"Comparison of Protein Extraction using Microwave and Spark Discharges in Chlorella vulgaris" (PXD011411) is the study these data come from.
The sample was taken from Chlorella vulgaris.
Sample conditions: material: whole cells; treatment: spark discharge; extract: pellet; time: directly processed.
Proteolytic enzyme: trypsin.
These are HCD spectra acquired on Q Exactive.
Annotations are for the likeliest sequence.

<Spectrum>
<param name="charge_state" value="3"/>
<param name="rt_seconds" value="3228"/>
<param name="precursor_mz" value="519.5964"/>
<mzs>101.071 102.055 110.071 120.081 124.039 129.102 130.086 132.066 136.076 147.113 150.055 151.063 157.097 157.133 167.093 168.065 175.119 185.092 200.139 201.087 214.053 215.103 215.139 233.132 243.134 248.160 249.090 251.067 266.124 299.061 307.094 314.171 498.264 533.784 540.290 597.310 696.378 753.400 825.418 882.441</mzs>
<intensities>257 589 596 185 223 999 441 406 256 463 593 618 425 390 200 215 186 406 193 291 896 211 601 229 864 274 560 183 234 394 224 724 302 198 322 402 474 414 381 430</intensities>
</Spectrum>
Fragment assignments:
y1: 147.113
y4: 597.310
y5: 696.378
y6: 753.400
y7: 882.441
y8^2: 498.264
y9^2: 533.784
b2: 249.090
y1-18: 129.102
y1-17: 130.086
b2-64: 185.092
int LEA: 314.171
immonium Q: 101.071
immonium E: 102.055
immonium H: 110.071
Candidate sequences:
#1 TM(+15.99)LEAIEGVH(+57.02)QQK [likely, 65%]
Precursor neutral mass: 1555.767 Da